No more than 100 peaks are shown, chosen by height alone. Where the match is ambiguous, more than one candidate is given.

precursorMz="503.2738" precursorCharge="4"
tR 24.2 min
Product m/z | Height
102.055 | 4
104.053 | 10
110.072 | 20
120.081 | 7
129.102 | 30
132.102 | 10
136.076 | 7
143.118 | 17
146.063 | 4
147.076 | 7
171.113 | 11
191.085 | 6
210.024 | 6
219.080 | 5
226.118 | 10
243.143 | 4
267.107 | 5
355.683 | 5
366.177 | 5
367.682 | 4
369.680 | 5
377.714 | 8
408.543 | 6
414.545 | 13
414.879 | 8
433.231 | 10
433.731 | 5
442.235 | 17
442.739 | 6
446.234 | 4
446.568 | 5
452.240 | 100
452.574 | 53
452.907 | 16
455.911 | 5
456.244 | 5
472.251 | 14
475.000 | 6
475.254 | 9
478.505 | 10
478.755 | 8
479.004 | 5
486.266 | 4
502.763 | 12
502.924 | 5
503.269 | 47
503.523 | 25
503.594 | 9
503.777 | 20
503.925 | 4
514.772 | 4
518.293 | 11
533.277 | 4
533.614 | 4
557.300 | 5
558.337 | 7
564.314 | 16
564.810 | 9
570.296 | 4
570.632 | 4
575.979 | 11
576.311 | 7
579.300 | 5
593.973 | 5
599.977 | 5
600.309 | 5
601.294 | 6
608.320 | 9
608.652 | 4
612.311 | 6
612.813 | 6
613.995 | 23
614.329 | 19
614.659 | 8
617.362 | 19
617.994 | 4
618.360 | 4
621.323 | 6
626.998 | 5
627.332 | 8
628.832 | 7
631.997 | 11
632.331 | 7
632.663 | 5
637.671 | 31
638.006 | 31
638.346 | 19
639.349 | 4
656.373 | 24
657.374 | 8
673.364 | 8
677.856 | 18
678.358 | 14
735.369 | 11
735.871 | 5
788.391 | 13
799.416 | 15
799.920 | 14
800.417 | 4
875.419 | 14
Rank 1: VANKKDLRSDEHVRTEL
Confidence in the match: firm
Precursor mass error: +0.3 ppm
Explained intensity: 63%
From protein: Rho-related GTP-binding protein RhoB (RHOB, P62745)
Precursor neutral mass: 2009.066 Da
Order taken from the database: R8-D10, R14-E16
Ions assigned: 102.06 immonium E, 110.07 immonium H, 132.10 y1, 143.12 a2, 171.11 b2, 243.14 internal NK, 267.11 internal EH, 366.18 internal EHV, 377.71 y6++, 414.55 y10+++, 414.88 y10+++ isotope, 433.23 y7-H2O++, 433.73 y7-H2O++ isotope, 442.24 y7++, 442.74 y7++ isotope, 452.24 y11+++, 452.57 y11+++ isotope, 452.91 y11+++ 2nd isotope, 472.25 internal DLRS, 478.51 y16++++, 478.76 y16++++ isotope, 479.00 y16++++ 2nd isotope, 486.27 internal NKKD, 518.29 y4, 533.28 y13+++, 533.61 y13+++ isotope, 564.31 b10++, 575.98 y14+++, 576.31 y14+++ isotope, 612.31 y10-H2O++, 612.81 y10-H2O++ isotope, 614.00 y15+++, 614.33 y15+++ isotope, 614.66 y15+++ 2nd isotope, 617.36 y5, 618.36 y5 isotope, 627.00 b16+++, 627.33 b16+++ isotope, 628.83 b11++, 637.67 y16+++, 638.01 y16+++ isotope, 638.35 y16+++ 2nd isotope, 656.37 b6, 657.37 b6 isotope, 677.86 y11++, 678.36 y11++ isotope, 735.37 y12++, 735.87 y12++ isotope, 799.42 y13++, 799.92 y13++ isotope, 800.42 y13++ 2nd isotope

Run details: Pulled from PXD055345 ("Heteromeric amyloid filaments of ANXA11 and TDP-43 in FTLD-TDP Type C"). The sample derives from Homo sapiens. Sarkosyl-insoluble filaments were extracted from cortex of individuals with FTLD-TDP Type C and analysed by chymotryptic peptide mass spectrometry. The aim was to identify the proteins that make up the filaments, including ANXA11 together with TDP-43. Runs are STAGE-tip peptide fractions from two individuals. The proteins had been digested by chymotrypsin. Instrument: Q Exactive Plus (fragmentation by HCD).